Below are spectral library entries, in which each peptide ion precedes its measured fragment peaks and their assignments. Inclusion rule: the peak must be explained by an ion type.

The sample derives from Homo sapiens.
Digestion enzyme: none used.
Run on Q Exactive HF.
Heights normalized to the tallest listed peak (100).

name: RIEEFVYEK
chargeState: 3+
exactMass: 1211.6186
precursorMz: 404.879
masses: [84.045, 84.081, 86.097, 102.055, 120.081, 129.102, 130.086, 136.075, 147.113, 258.145, 270.193, 276.156, 399.236, 439.218, 528.278, 538.288, 647.349, 675.345]
heights: [20, 34, 100, 15, 83, 37, 18, 31, 29, 11, 13, 8, 13, 23, 38, 16, 9, 14]
annotation: ["imm(E-H2O)", "imm(K-NH3)", "imm(L/I)", "imm(E)", "imm(F)", "y1-H2O+", "y1-NH3+", "imm(Y)", "y1+", "y2-H2O+", "b2+", "y2+", "b3+", "y3+", "b4+", "y4+", "a5+", "b5+"]
Confidence in the match: firm

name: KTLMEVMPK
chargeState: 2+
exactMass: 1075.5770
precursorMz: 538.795
masses: [84.045, 84.081, 86.097, 101.107, 102.055, 104.053, 129.102, 147.113, 212.139, 226.155, 244.164, 360.159, 375.205, 474.266, 529.791, 530.282, 702.380, 734.350, 833.422, 847.446, 948.482]
heights: [12, 92, 37, 8, 7, 7, 100, 14, 6, 7, 41, 7, 8, 6, 7, 6, 5, 7, 9, 17, 14]
annotation: ["imm(E-H2O)", "imm(K-NH3)", "imm(L/I)", "a1+", "imm(E)", "imm(M)", "y1-H2O+", "y1+", "b2-H2O+", "y2-H2O+", "y2+", "int(MEV)", "y3+", "b4+", "precursor-H2O++", "precursor-NH3++", "b6+", "y6+", "b7+", "y7+", "y8+"]
Confidence in the match: firm

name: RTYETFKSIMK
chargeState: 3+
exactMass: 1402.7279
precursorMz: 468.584
masses: [101.107, 102.055, 104.053, 120.081, 129.102, 130.086, 136.075, 147.113, 173.128, 201.123, 278.153, 421.218, 462.578, 478.268, 498.251, 507.255, 550.259, 555.294, 563.789, 606.365, 651.305, 753.434, 770.379, 798.384, 926.467]
heights: [5, 12, 14, 51, 100, 38, 9, 40, 13, 12, 10, 14, 14, 16, 19, 10, 29, 6, 8, 18, 22, 11, 13, 19, 7]
annotation: ["imm(K)", "imm(E)", "imm(M)", "imm(F)", "y1-H2O+", "y1-NH3+", "imm(Y)", "y1+", "int(SI-CO)", "int(SI)", "y2+", "b3+", "precursor-H2O+++", "y4+", "b8-H2O++", "b8++", "b4+", "b9-NH3++", "b9++", "y5+", "b5+", "y6+", "a6+", "b6+", "b7+"]
Confidence in the match: firm